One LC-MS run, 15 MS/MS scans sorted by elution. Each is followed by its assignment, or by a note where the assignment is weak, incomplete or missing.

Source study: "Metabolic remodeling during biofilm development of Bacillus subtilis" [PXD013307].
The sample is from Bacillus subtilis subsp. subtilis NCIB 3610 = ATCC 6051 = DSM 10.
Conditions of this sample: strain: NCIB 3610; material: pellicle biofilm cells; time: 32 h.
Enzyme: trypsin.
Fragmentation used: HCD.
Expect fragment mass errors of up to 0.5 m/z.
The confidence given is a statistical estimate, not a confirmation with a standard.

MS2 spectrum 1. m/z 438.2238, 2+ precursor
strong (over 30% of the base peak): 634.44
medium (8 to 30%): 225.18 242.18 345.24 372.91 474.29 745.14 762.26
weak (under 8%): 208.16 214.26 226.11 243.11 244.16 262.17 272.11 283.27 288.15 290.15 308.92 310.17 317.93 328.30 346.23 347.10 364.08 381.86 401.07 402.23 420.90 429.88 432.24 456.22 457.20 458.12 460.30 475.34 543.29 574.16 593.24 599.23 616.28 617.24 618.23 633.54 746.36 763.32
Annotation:
288.15 → y2
345.24 → y3
474.29 → y4
634.44 → y5
762.26 → y6
381.86 → y6++
242.18 → b2
328.30 → y3-NH3
456.22 → y4-H2O
617.24 → y5-NH3
372.91 → y6-H2O++
225.18 → b2-NH3
457.20 → y4-H2O M+1
475.34 → y4 M+1
618.23 → y5-NH3 M+1
763.32 → y6 M+1
Plausible peptides:
1. LQC[Carbamidomethyl]EGLR [very high]

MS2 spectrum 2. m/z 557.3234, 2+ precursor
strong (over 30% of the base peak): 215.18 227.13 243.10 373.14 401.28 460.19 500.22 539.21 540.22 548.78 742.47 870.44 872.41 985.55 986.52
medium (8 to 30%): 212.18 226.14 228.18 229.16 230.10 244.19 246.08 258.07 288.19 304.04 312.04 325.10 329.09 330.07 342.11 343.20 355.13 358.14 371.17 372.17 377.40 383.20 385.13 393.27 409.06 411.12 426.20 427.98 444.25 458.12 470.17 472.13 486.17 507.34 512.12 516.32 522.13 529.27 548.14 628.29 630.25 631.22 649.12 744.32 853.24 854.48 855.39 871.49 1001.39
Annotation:
288.19 → y2
401.28 → y3
500.22 → y4
628.29 → y5
742.47 → y6
870.44 → y7
985.55 → y8
372.17 → b3
486.17 → b4
226.14 → b2-H2O
227.13 → b2-NH3
355.13 → b3-NH3
548.78 → parent-H2O++
871.49 → y7 M+1
986.52 → y8 M+1
Plausible peptides:
1. KDQNQVILR [very high]

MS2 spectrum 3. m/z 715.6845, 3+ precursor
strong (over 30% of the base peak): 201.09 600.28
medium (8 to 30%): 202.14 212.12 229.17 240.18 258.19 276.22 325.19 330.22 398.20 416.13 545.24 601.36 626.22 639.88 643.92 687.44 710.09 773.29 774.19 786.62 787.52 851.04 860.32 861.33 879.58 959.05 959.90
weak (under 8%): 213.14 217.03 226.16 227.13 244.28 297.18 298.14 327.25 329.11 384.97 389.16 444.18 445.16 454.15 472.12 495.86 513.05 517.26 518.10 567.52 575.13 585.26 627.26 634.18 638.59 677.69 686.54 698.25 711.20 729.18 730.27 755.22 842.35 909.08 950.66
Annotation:
276.22 → y2
389.16 → y3
600.28 → y5
729.18 → y6
860.32 → y7
851.04 → y15++
959.05 → y17++
639.88 → y17+++
229.17 → b2
330.22 → b3
445.16 → b4
626.22 → b6-H2O
755.22 → b7-H2O
201.09 → a2
545.24 → a5
773.29 → b7 or b14++
Plausible peptides:
1. DITDKAEPTGEKMEPNIEK [very high]

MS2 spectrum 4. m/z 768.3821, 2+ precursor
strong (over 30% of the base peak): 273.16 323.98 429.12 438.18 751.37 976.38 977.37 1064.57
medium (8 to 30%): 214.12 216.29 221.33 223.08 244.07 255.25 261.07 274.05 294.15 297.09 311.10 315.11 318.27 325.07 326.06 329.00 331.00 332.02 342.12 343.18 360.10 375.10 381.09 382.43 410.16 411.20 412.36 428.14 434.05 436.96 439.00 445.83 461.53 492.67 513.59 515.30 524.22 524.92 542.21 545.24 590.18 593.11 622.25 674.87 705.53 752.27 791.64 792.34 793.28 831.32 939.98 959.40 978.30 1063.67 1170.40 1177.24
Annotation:
792.34 → y8
976.38 → y10
1063.67 → y11
273.16 → b3
360.10 → b4
515.30 → y5-H2O
959.40 → y10-NH3
542.21 → b6-H2O
332.02 → a4
342.12 → b4-H2O or y3-NH3
Plausible peptides:
1. GNTSLSPSGSDSSVIK [high]

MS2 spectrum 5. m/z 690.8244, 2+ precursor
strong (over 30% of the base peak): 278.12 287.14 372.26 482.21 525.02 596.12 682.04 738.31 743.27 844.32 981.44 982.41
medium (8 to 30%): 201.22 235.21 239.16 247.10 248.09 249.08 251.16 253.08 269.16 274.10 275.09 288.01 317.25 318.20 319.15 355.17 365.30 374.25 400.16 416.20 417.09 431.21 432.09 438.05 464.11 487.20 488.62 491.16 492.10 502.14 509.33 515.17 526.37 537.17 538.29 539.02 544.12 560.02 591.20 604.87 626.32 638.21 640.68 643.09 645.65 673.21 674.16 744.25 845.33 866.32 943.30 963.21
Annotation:
278.12 → y2
438.05 → y3
525.02 → y4
596.12 → y5
743.27 → y6
844.32 → y7
981.44 → y8
491.16 → y8++
604.87 → y10++
287.14 → b3
400.16 → b4
537.17 → b5
638.21 → b6
943.30 → b9
269.16 → b3-H2O
509.33 → a5
372.26 → y6++ or a4
682.04 → parent-H2O++
744.25 → y6 M+1
845.33 → y7 M+1
982.41 → y8 M+1
Plausible peptides:
1. TANIHTFASC[Carbamidomethyl]MK [very high]

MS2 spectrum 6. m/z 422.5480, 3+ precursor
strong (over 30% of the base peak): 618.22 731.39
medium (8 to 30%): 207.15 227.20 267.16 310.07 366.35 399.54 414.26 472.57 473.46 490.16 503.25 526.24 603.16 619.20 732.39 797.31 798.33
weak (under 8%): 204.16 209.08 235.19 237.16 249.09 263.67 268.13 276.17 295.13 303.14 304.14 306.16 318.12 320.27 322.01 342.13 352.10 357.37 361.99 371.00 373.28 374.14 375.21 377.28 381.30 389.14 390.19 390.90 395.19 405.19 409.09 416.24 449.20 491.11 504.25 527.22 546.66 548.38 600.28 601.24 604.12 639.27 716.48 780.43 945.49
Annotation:
204.16 → y2
318.12 → y3
389.14 → y4
639.27 → y6
320.27 → y6++
797.31 → y8
399.54 → y8++
472.57 → y9++
322.01 → b3
526.24 → y5 or b5
798.33 → y8 M+1
Plausible peptides:
1. SSFFGTLHANGK [very high]

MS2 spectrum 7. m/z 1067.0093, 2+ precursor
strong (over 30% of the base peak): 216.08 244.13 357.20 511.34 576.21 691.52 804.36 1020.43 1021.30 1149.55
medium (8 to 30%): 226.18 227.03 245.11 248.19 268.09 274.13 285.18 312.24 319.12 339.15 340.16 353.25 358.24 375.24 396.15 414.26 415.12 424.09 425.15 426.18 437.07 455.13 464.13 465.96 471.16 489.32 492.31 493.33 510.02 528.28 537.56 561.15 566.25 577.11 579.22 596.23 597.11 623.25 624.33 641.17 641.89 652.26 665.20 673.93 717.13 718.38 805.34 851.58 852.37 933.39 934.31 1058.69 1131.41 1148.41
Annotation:
274.13 → y2
375.24 → y3
489.32 → y4
576.21 → y5
691.52 → y6
804.36 → y7
933.39 → y8
1020.43 → y9
1148.41 → y10
244.13 → b2
357.20 → b3
471.16 → b4
528.28 → b5
641.17 → b6
226.18 → b2-H2O
339.15 → b3-H2O
623.25 → b6-H2O
624.33 → b6-NH3
216.08 → a2
358.24 → b3 M+1
577.11 → y5 M+1
805.34 → y7 M+1
934.31 → y8 M+1
Plausible peptides:
1. NELNGLQDTQSEIDSNTVR [very high]

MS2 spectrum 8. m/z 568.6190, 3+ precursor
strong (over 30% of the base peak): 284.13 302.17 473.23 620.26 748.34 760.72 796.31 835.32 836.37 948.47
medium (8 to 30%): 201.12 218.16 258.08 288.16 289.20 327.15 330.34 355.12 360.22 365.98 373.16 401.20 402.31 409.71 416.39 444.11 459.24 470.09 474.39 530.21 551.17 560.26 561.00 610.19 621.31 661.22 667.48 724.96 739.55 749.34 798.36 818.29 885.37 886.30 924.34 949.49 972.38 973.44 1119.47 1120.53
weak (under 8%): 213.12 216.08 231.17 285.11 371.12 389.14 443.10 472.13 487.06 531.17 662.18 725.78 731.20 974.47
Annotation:
218.16 → y2
360.22 → y4
459.24 → y5
530.21 → y6
661.22 → y7
798.36 → y8
885.37 → y9
443.10 → y9++
972.38 → y10
487.06 → y10++
1119.47 → y11
560.26 → y11++
610.19 → y12++
667.48 → y13++
724.96 → y14++
760.72 → y15++
796.31 → y16++
371.12 → b4
201.12 → y2-NH3
662.18 → y7 M+1
Plausible peptides:
1. IAADDVFSSHMAVAAAK [very high]

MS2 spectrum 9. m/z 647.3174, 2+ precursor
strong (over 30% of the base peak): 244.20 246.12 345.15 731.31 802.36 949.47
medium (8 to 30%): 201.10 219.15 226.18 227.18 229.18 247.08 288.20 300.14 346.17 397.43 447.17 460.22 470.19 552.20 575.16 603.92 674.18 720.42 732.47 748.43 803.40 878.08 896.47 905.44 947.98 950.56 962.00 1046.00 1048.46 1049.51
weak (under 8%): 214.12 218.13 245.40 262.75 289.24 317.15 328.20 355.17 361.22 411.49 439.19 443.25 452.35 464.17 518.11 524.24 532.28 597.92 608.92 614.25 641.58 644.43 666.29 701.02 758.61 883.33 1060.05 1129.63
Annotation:
246.12 → y2
460.22 → y4
575.16 → y5
674.18 → y6
731.31 → y7
802.36 → y8
949.47 → y9
443.25 → y4-NH3
218.13 → a2
317.15 → a3
464.17 → a4
229.18 → y2-NH3 or b2-NH3
345.15 → y3 or b3
1048.46 → y10 or b10
732.47 → y7 M+1
803.40 → y8 M+1
950.56 → y9 M+1
Plausible peptides:
1. MNVFAGVDDVAR [very high]

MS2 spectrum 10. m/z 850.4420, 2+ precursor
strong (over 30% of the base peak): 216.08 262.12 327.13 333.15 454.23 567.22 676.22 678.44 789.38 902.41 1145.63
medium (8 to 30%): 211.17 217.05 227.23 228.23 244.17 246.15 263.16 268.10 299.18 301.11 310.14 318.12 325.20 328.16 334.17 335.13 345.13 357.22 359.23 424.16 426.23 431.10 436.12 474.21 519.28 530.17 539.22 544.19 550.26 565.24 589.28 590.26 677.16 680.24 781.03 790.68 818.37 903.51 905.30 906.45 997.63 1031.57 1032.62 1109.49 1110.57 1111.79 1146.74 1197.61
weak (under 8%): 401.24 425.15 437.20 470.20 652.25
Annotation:
246.15 → y2
359.23 → y3
474.21 → y4
589.28 → y5
676.22 → y6
789.38 → y7
902.41 → y8
1031.57 → y9
1145.63 → y10
678.44 → y12++
216.08 → b2
345.13 → b3
228.23 → y2-H2O
327.13 → b3-H2O
424.16 → b4-H2O
652.25 → b6-NH3
677.16 → y6 M+1
903.51 → y8 M+1
1032.62 → y9 M+1
1146.74 → y10 M+1
Plausible peptides:
1. NTEPLNEIISDDIVK [very high]

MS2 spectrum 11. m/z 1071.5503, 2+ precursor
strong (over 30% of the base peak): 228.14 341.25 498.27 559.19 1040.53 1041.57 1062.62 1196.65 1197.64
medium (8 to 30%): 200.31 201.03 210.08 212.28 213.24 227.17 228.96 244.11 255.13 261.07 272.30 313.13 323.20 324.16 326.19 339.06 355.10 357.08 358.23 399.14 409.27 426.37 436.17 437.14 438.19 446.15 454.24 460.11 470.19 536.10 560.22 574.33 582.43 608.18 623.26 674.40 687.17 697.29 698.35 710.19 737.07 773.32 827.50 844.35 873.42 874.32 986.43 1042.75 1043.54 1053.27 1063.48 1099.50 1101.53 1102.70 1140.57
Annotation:
460.11 → y4
623.26 → y5
710.19 → y6
873.42 → y7
986.43 → y8
1099.50 → y9
228.14 → b2
341.25 → b3
454.24 → b4
210.08 → b2-H2O
323.20 → b3-H2O
436.17 → b4-H2O
313.13 → a3
426.37 → a4
1062.62 → parent-H2O++
874.32 → y7 M+1
Plausible peptides:
1. QVLIGDGAMGTLLYSYGIDR [high]

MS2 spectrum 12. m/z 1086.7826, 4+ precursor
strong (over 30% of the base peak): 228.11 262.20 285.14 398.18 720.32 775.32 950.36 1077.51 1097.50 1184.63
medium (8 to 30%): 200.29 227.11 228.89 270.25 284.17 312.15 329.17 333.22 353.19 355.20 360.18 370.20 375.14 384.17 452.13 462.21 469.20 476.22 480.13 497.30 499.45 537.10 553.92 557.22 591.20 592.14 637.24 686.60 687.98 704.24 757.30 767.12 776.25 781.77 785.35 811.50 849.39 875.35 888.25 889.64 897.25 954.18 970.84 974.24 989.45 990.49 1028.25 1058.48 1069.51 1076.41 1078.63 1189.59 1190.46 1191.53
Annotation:
333.22 → y3
462.21 → y4
591.20 → y5
704.24 → y6
775.32 → y7
989.45 → y9
1076.41 → y10
1189.59 → y11
757.30 → y7-H2O
1058.48 → y10-H2O
557.22 → b6-H2O
592.14 → y5 M+1
776.25 → y7 M+1
Plausible peptides:
1. TTDVTGIIHLPEGVEMVM[Oxidation]PGDNTEM[Oxidation]NVELISTIAIEEGTR [low]
2. TTDVTGIIHLPEGVEM[Oxidation]VMPGDNTEM[Oxidation]NVELISTIAIEEGTR [very low]
3. TTDVTGIIHLPEGVEM[Oxidation]VM[Oxidation]PGDNTEMNVELISTIAIEEGTR [very low]

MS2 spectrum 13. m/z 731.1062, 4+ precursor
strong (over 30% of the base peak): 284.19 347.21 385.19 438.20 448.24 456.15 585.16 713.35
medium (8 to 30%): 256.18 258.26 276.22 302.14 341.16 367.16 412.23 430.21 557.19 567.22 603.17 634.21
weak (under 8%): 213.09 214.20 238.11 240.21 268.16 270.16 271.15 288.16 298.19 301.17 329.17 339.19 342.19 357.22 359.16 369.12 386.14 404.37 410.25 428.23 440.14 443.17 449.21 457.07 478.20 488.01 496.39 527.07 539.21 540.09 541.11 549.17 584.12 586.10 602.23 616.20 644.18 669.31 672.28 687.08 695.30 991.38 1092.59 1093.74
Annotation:
276.22 → y2
347.21 → y3
448.24 → y4
634.21 → y5
496.39 → y8++
258.26 → y2-H2O
430.21 → y4-H2O
713.35 → y6-H2O
557.19 → b5-NH3
449.21 → y4 M+1
Plausible peptides:
1. IEESDMYLYPDLNTFVIFPWTAEK [low]

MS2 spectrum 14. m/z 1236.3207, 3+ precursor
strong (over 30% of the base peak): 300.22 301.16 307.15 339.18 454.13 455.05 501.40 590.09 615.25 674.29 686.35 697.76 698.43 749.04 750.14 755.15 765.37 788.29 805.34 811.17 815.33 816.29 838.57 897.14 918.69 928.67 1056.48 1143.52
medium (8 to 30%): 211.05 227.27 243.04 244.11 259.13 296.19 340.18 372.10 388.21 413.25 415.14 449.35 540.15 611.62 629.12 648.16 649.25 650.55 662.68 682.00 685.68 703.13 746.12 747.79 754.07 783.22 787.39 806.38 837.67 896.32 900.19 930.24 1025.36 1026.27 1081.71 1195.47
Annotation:
307.15 → y2
648.16 → y5
896.32 → y7
1025.36 → y8
611.62 → y10++
805.34 → b7
918.69 → b8
1081.71 → b9
1195.47 → b10
296.19 → b3-H2O
787.39 → b7-H2O
806.38 → b7 M+1
Plausible peptides:
1. LSLYTNLLYNQALLIEGLPIQDPVEFTNNIC[Carbamidomethyl]K [high]

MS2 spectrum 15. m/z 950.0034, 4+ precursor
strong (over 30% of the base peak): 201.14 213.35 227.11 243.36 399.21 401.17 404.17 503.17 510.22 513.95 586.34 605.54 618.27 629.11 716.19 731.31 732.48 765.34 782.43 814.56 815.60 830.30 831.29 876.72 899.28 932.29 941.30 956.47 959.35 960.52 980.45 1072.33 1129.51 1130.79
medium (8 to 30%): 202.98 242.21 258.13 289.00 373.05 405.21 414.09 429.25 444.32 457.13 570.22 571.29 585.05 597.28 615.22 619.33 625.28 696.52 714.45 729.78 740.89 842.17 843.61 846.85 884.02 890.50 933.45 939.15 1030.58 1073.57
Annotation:
289.00 → y3
404.17 → y4
503.17 → y5
618.27 → y6
731.31 → y7
830.30 → y8
959.35 → y9
1129.51 → y11
401.17 → b4
814.56 → b15++
619.33 → y6 M+1
Plausible peptides:
1. ISVTYEGLVHDVEQGSTILLDDGLIGLEVLDVDAAK [high]